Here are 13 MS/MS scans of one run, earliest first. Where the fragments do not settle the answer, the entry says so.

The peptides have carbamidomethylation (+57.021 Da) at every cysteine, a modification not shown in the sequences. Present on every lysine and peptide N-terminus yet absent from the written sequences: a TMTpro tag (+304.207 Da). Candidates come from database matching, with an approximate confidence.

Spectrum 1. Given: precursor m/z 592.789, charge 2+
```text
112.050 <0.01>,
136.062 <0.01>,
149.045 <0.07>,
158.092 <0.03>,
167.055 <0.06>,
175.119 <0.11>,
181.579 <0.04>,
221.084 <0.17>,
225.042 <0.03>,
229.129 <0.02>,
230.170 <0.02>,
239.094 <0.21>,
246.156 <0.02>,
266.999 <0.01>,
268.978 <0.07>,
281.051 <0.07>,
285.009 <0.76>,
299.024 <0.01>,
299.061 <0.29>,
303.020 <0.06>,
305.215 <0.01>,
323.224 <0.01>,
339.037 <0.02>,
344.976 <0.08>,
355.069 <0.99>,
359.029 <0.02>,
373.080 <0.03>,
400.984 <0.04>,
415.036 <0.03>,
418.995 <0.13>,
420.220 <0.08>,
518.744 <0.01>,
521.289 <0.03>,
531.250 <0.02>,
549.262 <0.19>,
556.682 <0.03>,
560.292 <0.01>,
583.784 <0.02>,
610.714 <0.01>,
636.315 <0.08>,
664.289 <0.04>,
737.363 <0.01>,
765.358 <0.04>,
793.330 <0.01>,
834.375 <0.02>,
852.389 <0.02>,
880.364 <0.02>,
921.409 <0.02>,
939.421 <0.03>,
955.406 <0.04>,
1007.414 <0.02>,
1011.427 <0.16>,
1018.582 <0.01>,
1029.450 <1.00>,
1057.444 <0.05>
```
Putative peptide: SEDESSAR
Assignment confidence: high
Not ruled out: none found
Mods: only the fixed ones; Theoretical neutral mass: 1183.5641 Da; Share of listed intensity explained: 15%; Residues whose order the peaks leave open: none
Annotated peaks: 158.09 [y1-17], 175.12 [y1], 229.13 [y2-17], 246.16 [y2], 305.22 [cleaved tag], 420.22 [y4], 521.29 [b2], 531.25 [y5-18], 549.26 [y5], 583.78 [precursor-18^2], 636.32 [b3], 664.29 [y6], 737.36 [a4], 765.36 [b4], 793.33 [y7], 834.38 [b5-18], 852.39 [b5], 921.41 [b6-18], 939.42 [b6]

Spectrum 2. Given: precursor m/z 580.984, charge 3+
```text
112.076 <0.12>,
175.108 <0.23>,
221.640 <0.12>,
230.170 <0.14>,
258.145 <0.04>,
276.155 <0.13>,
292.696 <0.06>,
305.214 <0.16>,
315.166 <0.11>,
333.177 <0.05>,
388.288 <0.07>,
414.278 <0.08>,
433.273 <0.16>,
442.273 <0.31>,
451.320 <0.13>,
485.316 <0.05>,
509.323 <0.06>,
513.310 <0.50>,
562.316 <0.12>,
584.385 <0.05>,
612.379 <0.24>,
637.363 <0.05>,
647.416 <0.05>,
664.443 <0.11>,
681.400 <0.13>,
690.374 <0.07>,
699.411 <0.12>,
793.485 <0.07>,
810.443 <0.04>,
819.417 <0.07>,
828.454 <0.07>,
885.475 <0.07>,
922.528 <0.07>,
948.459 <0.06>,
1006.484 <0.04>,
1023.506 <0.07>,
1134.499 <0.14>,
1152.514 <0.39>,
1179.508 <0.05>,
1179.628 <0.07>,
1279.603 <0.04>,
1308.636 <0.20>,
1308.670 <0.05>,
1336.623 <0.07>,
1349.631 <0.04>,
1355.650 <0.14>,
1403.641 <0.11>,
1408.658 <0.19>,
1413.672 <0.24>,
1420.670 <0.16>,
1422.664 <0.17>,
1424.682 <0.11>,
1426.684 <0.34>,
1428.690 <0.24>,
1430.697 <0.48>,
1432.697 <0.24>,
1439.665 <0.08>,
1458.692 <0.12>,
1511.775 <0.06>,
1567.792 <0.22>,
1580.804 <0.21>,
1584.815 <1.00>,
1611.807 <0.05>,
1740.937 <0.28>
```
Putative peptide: QEQEEEGRK
Assignment confidence: high
Not ruled out: none found
Mods: only the fixed ones; Theoretical neutral mass: 1739.9299 Da; Share of listed intensity explained: 16%; Residues whose order the peaks leave open: G7-R8
Annotated peaks: 305.21 [cleaved tag], 433.27 [b1], 451.32 [y1], 562.32 [b2], 647.42 [y3-17], 664.44 [y3], 690.37 [b3], 793.49 [y4], 819.42 [b4], 922.53 [y5], 948.46 [b5], 1179.63 [y7], 1308.67 [y8], 1740.94 [precursor]

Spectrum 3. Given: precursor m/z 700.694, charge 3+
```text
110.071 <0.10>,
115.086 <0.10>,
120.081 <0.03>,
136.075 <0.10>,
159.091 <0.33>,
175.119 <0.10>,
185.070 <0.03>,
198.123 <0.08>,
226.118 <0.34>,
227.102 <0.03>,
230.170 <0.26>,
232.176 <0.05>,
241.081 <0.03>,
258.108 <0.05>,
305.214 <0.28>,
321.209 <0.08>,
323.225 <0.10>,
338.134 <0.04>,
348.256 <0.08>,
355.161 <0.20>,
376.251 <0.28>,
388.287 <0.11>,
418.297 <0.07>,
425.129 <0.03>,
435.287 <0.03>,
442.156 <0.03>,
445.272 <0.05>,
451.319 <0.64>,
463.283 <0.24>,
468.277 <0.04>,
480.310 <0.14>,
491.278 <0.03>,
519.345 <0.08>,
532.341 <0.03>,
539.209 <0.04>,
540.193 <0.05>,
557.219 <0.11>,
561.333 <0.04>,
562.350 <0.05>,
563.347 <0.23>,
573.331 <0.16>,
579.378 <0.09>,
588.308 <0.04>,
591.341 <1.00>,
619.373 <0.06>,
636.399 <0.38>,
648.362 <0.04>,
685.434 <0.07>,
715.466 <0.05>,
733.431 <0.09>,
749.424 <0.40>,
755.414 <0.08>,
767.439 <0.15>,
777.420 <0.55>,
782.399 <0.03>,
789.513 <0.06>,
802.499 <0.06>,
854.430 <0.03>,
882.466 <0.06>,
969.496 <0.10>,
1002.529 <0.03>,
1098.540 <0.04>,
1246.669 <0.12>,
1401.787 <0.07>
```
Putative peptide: ASQWPQESDMGQK
Assignment confidence: very high
Not ruled out: none found
Mods: only the fixed ones; Theoretical neutral mass: 2099.0603 Da; Share of listed intensity explained: 71%; Residues whose order the peaks leave open: P5-Q6
Annotated peaks: 159.09 [imm W], 198.12 [int. PQ-28], 226.12 [int. PQ], 258.11 [int. QE], 305.21 [cleaved tag], 348.26 [a1], 355.16 [int. PQE], 376.25 [b1], 435.29 [a2], 445.27 [b2-18], 451.32 [y1], 463.28 [b2], 557.22 [int. PQESD], 562.35 [y2-17], 563.35 [a3], 573.33 [b3-18], 579.38 [y2], 591.34 [b3], 619.37 [y3-17], 636.40 [y3], 749.42 [y4-18], 767.44 [y4], 777.42 [b4], 882.47 [y5], 969.50 [y6], 1002.53 [b6], 1098.54 [y7]

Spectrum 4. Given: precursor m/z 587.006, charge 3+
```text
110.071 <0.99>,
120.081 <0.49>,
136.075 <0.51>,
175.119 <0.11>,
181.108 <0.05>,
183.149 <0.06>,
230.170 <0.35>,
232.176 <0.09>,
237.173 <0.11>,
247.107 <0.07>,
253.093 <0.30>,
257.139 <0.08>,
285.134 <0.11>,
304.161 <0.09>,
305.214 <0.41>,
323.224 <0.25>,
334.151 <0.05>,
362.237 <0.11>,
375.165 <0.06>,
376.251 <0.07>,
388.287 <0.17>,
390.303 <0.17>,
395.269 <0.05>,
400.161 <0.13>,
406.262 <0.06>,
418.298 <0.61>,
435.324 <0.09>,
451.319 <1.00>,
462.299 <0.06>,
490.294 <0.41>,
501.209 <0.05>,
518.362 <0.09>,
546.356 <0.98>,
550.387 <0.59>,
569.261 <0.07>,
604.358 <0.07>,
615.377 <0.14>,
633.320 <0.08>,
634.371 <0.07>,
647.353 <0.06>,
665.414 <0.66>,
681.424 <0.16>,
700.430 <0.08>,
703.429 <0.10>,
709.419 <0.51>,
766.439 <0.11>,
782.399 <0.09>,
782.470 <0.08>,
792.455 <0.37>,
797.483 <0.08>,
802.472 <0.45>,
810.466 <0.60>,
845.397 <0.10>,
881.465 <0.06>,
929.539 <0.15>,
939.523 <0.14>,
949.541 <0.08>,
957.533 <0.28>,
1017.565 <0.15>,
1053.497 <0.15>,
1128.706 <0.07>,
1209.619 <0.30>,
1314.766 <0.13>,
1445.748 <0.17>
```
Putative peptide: LQYTFHDVK
Assignment confidence: very high
Not ruled out: none found
Mods: only the fixed ones; Theoretical neutral mass: 1757.9962 Da; Share of listed intensity explained: 72%; Residues whose order the peaks leave open: none
Annotated peaks: 110.07 [imm H], 120.08 [imm F], 136.08 [imm Y], 253.09 [int. HD], 257.14 [int. FH-28], 285.13 [int. FH], 305.21 [cleaved tag], 390.30 [a1], 400.16 [int. FHD], 418.30 [b1], 451.32 [y1], 501.21 [int. TFHD], 518.36 [a2], 546.36 [b2], 550.39 [y2], 665.41 [y3], 681.42 [a3], 709.42 [b3], 782.47 [a4], 792.46 [b4-18], 802.47 [y4], 810.47 [b4], 929.54 [a5], 939.52 [b5-18], 949.54 [y5], 957.53 [b5], 1209.62 [b7]

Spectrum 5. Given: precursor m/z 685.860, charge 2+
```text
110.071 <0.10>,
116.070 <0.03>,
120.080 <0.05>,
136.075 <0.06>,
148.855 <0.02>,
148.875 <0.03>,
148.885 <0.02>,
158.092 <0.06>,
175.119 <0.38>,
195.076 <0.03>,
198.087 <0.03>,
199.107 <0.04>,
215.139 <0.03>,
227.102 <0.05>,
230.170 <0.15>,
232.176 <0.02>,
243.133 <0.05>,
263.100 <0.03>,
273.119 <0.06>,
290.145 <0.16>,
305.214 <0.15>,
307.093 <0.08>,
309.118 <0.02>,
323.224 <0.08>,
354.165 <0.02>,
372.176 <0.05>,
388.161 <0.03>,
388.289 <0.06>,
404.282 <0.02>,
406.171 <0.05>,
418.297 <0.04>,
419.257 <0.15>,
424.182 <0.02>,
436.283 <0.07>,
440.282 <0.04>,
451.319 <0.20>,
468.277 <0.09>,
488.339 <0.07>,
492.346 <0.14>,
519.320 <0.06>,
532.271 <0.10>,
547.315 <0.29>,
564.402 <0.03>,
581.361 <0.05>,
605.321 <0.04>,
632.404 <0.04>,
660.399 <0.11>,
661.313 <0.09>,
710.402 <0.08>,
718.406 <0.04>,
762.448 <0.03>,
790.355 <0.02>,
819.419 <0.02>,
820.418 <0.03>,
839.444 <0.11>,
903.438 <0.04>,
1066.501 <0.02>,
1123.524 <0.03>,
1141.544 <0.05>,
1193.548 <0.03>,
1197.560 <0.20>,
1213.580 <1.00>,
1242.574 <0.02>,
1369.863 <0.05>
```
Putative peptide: YLEELEDR
Assignment confidence: very high
Not ruled out: none found
Mods: only the fixed ones; Theoretical neutral mass: 1369.7050 Da; Share of listed intensity explained: 29%; Residues whose order the peaks leave open: L5-E6
Annotated peaks: 136.08 [imm Y], 158.09 [y1-17], 175.12 [y1], 273.12 [y2-17], 290.15 [y2], 305.21 [cleaved tag], 354.17 [int. LEE-18], 372.18 [int. LEE], 440.28 [a1], 468.28 [b1], 532.27 [y4], 581.36 [b2], 661.31 [y5], 710.40 [b3], 790.36 [y6], 839.44 [b4], 903.44 [y7]

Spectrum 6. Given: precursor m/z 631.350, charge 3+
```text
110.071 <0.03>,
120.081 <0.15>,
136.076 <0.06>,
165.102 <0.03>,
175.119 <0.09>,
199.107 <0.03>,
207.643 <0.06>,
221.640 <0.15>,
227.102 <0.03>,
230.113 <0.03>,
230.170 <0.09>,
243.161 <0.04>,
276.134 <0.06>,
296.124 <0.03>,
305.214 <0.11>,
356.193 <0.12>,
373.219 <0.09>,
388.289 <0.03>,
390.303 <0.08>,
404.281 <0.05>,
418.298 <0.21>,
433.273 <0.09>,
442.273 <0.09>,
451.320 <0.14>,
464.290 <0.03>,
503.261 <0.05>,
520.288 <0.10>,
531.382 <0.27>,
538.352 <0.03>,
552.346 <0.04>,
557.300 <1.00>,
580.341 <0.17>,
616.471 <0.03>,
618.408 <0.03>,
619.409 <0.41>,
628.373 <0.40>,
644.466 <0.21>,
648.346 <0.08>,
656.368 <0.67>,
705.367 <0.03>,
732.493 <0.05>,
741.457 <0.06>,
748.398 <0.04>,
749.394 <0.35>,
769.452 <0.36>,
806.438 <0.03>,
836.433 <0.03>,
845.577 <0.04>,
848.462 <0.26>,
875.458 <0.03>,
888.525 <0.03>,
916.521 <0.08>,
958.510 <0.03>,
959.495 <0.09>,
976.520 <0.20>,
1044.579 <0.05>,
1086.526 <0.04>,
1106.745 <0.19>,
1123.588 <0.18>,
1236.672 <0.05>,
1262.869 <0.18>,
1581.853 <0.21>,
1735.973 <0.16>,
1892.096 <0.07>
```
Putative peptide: HDVLFQVTQFPTR
Assignment confidence: very high
Not ruled out: none found
Mods: only the fixed ones; Theoretical neutral mass: 1891.0277 Da; Share of listed intensity explained: 61%; Residues whose order the peaks leave open: P11-T12
Annotated peaks: 110.07 [imm H], 120.08 [imm F], 175.12 [y1], 199.11 [int. PT], 221.64 [b1^2], 230.11 [int. TQ], 276.13 [int. FQ], 305.21 [cleaved tag], 356.19 [y3-17], 373.22 [y3], 442.27 [b1], 503.26 [y4-17], 520.29 [y4], 557.30 [b2], 628.37 [a3], 648.35 [y5], 656.37 [b3], 741.46 [a4], 749.39 [y6], 769.45 [b4], 848.46 [y7], 888.53 [a5], 916.52 [b5], 958.51 [y8-18], 959.50 [y8-17], 976.52 [y8], 1044.58 [b6], 1123.59 [y9], 1236.67 [y10]

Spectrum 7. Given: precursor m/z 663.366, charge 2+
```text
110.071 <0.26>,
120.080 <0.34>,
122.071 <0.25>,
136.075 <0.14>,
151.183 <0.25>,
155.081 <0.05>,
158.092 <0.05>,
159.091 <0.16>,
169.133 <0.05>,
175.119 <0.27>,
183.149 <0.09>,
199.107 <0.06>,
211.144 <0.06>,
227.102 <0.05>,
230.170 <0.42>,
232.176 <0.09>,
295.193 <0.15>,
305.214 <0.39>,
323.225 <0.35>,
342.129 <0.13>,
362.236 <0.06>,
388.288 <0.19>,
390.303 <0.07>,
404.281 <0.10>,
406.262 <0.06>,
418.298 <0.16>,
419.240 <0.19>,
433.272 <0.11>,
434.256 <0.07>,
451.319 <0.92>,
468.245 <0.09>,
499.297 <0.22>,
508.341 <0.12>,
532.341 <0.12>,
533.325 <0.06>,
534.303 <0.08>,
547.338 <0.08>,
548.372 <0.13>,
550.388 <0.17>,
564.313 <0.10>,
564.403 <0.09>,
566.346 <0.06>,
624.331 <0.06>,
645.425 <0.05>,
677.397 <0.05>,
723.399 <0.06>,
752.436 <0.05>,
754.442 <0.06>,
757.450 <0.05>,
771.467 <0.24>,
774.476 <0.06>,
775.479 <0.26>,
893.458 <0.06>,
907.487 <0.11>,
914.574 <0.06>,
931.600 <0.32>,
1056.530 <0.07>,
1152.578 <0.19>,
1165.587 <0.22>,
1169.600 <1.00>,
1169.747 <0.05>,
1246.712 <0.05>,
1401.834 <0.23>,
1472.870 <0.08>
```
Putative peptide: QMLTELMR
Assignment confidence: high
Not ruled out: none found
Mods: only the fixed ones; Theoretical neutral mass: 1324.7168 Da; Share of listed intensity explained: 13%; Residues whose order the peaks leave open: T4-E5, L6-M7
Annotated peaks: 158.09 [y1-17], 175.12 [y1], 305.21 [cleaved tag], 419.24 [y3], 433.27 [b1], 564.31 [b2], 677.40 [b3], 893.46 [y7], 907.49 [b5]

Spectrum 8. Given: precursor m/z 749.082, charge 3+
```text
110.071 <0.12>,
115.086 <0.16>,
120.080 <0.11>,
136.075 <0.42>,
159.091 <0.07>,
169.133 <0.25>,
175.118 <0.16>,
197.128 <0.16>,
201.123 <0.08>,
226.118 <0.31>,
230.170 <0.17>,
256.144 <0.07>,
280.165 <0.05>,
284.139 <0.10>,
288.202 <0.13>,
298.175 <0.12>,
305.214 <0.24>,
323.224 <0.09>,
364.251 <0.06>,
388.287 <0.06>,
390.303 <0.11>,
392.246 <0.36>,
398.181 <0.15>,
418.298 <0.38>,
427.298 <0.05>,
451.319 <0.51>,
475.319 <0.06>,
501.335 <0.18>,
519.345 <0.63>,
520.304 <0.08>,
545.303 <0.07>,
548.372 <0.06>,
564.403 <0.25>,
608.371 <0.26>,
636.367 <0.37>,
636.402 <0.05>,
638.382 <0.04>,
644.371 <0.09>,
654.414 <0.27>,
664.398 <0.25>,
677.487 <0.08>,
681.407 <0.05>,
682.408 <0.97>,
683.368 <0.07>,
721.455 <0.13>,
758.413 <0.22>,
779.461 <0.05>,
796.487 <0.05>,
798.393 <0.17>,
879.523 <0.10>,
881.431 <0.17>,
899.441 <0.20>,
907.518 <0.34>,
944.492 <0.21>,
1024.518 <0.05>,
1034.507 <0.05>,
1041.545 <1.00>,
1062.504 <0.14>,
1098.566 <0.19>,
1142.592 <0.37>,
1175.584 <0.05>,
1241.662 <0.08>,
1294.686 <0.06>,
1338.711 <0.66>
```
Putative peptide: LTYPQPVTPWNVQELR
Assignment confidence: very high
Not ruled out: none found
Mods: only the fixed ones; Theoretical neutral mass: 2244.2227 Da; Share of listed intensity explained: 66%; Residues whose order the peaks leave open: Q13-E14
Annotated peaks: 136.08 [imm Y], 159.09 [imm W], 169.13 [int. PV-28], 175.12 [y1], 197.13 [int. PV], 201.12 [int. VT], 226.12 [int. PQ], 256.14 [int. PW-28], 280.17 [int. PVT-18], 284.14 [int. PW], 288.20 [y2], 298.18 [int. PVT], 305.21 [cleaved tag], 390.30 [a1], 398.18 [int. PWN], 418.30 [b1], 501.34 [b2-18], 519.35 [b2], 545.30 [y4], 644.37 [y5], 654.41 [a3], 664.40 [b3-18], 682.41 [b3], 758.41 [y6], 779.46 [b4], 879.52 [a5], 907.52 [b5], 944.49 [y7], 1024.52 [y8-17], 1041.55 [y8], 1142.59 [y9], 1241.66 [y10], 1338.71 [y11]

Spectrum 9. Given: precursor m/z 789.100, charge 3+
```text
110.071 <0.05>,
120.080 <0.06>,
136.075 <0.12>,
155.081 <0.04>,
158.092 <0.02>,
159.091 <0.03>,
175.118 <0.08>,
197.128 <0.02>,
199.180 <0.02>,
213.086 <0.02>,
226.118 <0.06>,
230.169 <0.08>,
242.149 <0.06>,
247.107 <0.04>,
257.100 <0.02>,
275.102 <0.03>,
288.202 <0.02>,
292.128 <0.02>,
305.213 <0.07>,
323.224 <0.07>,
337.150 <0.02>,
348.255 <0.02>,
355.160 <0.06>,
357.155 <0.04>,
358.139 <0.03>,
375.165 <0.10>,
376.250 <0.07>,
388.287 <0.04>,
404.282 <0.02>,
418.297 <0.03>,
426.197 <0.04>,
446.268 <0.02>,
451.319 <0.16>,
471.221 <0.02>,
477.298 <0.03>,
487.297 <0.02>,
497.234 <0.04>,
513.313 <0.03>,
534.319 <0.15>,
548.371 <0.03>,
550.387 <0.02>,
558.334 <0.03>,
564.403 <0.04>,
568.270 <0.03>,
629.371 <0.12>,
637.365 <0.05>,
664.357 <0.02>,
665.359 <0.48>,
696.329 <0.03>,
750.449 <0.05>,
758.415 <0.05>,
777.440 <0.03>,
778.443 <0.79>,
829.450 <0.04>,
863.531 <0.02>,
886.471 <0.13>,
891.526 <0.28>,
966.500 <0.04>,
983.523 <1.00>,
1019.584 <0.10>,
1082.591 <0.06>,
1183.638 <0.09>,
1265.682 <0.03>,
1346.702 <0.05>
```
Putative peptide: ATGMLLQYTVPGAEAAAQLR
Assignment confidence: very high
Not ruled out: none found
Mods: only the fixed ones; Theoretical neutral mass: 2364.2796 Da; Share of listed intensity explained: 80%; Residues whose order the peaks leave open: A17-Q18
Annotated peaks: 136.08 [imm Y], 155.08 [int. PG], 158.09 [y1-17], 175.12 [y1], 197.13 [int. VP], 226.12 [int. PGA], 242.15 [int. LQ], 288.20 [y2], 292.13 [int. QY], 305.21 [cleaved tag], 348.26 [a1], 355.16 [int. PGAE], 376.25 [b1], 426.20 [int. PGAEA], 477.30 [b2], 487.30 [y4], 497.23 [int. PGAEAA], 534.32 [b3], 558.33 [y5], 629.37 [y6], 637.37 [a4], 665.36 [b4], 750.45 [a5], 758.42 [y7], 778.44 [b5], 829.45 [y8], 863.53 [a6], 886.47 [y9], 891.53 [b6], 966.50 [y10-17], 983.52 [y10], 1019.58 [b7], 1082.59 [y11], 1183.64 [y12], 1265.68 [b9-18], 1346.70 [y13]

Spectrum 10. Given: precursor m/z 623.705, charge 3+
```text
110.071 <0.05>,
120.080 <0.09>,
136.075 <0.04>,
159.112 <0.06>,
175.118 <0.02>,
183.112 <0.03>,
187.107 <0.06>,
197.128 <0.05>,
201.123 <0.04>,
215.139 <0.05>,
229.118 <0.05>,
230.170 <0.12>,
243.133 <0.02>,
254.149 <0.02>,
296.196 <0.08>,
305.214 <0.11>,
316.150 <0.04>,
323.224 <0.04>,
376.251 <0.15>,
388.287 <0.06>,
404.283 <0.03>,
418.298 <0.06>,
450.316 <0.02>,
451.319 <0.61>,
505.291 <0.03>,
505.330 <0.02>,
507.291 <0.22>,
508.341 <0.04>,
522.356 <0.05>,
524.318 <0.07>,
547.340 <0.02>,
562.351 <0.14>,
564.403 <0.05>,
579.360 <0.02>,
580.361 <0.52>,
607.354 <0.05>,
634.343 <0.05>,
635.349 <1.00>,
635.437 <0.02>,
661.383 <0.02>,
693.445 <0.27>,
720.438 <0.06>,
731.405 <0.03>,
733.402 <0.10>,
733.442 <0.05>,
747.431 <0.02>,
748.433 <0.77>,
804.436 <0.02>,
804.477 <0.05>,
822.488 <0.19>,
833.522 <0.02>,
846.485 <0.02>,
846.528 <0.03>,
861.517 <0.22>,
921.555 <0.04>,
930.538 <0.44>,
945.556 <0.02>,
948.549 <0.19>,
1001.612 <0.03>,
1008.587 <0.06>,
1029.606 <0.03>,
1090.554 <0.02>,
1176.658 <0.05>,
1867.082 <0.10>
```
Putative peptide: SIVELMAQIEK
Assignment confidence: moderate
Not ruled out: none found
Annotated peaks: 305.21 [cleaved tag], 451.32 [y1], 505.33 [b2], 562.35 [y2-18], 580.36 [y2], 693.45 [y3], 733.44 [b4], 804.48 [y4-17], 846.53 [b5], 1176.66 [b8]

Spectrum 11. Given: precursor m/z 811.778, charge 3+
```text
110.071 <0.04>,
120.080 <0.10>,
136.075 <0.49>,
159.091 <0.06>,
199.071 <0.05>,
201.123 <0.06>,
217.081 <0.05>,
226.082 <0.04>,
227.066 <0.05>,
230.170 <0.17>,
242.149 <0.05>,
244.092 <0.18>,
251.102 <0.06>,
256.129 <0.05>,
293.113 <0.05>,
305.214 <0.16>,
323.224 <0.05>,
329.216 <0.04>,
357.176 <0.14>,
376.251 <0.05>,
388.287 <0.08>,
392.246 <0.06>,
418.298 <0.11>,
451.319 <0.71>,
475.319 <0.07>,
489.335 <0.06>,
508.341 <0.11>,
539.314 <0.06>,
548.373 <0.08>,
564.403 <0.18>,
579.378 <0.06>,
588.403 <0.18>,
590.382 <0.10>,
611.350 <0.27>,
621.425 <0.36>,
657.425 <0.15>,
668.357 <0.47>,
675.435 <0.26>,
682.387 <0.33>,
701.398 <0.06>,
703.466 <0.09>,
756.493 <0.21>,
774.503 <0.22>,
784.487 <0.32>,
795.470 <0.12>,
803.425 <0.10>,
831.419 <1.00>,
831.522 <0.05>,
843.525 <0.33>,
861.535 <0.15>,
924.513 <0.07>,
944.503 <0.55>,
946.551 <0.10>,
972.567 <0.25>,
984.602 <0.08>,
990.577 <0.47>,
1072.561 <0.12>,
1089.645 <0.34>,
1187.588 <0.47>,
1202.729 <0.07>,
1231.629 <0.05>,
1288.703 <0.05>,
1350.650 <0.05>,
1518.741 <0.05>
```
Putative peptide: SFEYIQDYVSIYGLK
Assignment confidence: very high
Not ruled out: none found
Mods: only the fixed ones; Theoretical neutral mass: 2432.3125 Da; Share of listed intensity explained: 53%; Residues whose order the peaks leave open: S10-I11
Annotated peaks: 120.08 [imm F], 136.08 [imm Y], 201.12 [int. SI], 242.15 [int. IQ], 244.09 [int. QD], 293.11 [int. EY], 305.21 [cleaved tag], 357.18 [int. IQD], 392.25 [b1], 451.32 [y1], 539.31 [b2], 564.40 [y2], 621.43 [y3], 668.36 [b3], 784.49 [y4], 803.43 [a4], 831.42 [b4], 944.50 [b5], 984.60 [y6], 1072.56 [b6], 1187.59 [b7], 1350.65 [b8], 1518.74 [b10-18]
Likely co-fragmented peptide: IGLSVSEVISGYEIACK (3+), giving 475.32 [b2], 588.40 [b3], 611.35 [y2], 675.44 [b4], 682.39 [y3], 774.50 [b5], 795.47 [y4], 861.54 [b6], 924.51 [y5], 990.58 [b7], 1089.65 [b8], 1202.73 [b9], 1231.63 [y8]

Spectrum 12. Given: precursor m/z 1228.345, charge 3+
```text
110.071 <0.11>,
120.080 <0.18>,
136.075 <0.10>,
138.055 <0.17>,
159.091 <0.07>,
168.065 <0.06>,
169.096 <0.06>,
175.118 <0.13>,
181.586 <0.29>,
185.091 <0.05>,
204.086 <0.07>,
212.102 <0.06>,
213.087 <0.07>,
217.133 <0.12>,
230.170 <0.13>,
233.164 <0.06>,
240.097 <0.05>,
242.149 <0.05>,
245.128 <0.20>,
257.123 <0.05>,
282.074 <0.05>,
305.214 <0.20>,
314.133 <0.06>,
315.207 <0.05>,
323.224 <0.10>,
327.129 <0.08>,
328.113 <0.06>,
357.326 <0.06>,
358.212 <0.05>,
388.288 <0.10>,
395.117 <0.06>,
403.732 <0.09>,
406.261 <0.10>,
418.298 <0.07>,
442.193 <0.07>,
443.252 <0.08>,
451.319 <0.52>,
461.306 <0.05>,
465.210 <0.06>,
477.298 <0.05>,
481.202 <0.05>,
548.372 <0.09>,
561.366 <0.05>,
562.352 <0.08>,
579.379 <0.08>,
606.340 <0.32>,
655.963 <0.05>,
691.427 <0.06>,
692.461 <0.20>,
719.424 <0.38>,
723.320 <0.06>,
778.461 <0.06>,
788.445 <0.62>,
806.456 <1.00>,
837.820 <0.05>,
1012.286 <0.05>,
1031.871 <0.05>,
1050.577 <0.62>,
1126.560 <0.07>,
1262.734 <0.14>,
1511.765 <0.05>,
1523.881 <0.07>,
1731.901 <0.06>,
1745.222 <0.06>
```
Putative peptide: TAELSPFIVFIAPTDQGTQTEALQQLQK
Assignment confidence: high
Not ruled out: none found
Mods: only the fixed ones; Theoretical neutral mass: 3682.0115 Da; Share of listed intensity explained: 64%; Residues whose order the peaks leave open: P6-F7, I8-V9, F10-Q25
Annotated peaks: 120.08 [imm F], 169.10 [int. AP], 185.09 [int. SP], 217.13 [int. PF-28], 242.15 [int. LQ], 245.13 [int. PF], 257.12 [int. QQ], 305.21 [cleaved tag], 314.13 [int. PTD], 358.21 [int. PFI], 406.26 [b1], 442.19 [int. PTDQ], 451.32 [y1], 477.30 [b2], 561.37 [y2-18], 562.35 [y2-17], 579.38 [y2], 606.34 [b3], 691.43 [a4], 692.46 [y3], 719.42 [b4], 778.46 [a5], 788.45 [b5-18], 806.46 [b5], 1050.58 [b7], 1262.73 [b9]

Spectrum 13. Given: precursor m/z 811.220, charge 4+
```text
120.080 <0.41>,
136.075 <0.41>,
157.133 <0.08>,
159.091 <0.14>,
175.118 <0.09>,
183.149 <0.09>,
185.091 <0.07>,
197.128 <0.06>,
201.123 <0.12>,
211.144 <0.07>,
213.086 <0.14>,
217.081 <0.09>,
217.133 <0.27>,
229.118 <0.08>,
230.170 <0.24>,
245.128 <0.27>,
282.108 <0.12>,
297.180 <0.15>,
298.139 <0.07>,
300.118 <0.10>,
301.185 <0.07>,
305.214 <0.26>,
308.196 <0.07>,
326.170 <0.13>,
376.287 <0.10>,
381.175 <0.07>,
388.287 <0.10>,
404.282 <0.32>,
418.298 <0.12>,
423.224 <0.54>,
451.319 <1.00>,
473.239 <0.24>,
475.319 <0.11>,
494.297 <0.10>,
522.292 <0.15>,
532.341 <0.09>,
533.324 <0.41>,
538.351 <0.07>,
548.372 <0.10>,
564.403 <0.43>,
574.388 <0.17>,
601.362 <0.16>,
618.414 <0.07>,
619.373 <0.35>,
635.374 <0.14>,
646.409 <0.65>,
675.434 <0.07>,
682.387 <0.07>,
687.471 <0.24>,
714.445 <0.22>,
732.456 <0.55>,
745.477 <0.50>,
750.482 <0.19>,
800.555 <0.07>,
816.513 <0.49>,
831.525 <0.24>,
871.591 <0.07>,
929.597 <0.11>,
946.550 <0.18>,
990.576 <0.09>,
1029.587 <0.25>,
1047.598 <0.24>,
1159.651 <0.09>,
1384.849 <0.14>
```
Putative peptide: VQSLVDTILADPDSVPPIDVLWIK
Assignment confidence: high
Not ruled out: none found
Mods: only the fixed ones; Theoretical neutral mass: 3240.8507 Da; Share of listed intensity explained: 47%; Residues whose order the peaks leave open: I8-V15, P16-L21
Annotated peaks: 159.09 [imm W], 282.11 [int. PDS-18], 300.12 [int. PDS], 305.21 [cleaved tag], 308.20 [int. PPI], 326.17 [int. PID], 376.29 [a1], 404.28 [b1], 423.22 [int. PPID], 451.32 [y1], 522.29 [int. PPIDV], 532.34 [b2], 564.40 [y2], 601.36 [b3-18], 619.37 [b3], 635.37 [int. PPIDVL], 714.45 [b4-18], 732.46 [b4], 750.48 [y3], 831.53 [b5], 946.55 [b6], 1029.59 [b7-18], 1047.60 [b7], 1384.85 [y9]

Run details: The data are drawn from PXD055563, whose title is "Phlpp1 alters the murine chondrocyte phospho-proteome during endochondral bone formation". Organism(s): Mus musculus. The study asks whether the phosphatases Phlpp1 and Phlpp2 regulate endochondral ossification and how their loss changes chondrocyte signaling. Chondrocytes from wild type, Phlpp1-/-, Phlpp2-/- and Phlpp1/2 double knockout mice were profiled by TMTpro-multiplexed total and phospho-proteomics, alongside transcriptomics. Sample conditions: material: chondrocytes; extract: total protein (unenriched); fraction: 01. Proteins were subjected to digestion with trypsin. The spectra were recorded on Orbitrap Fusion Lumos.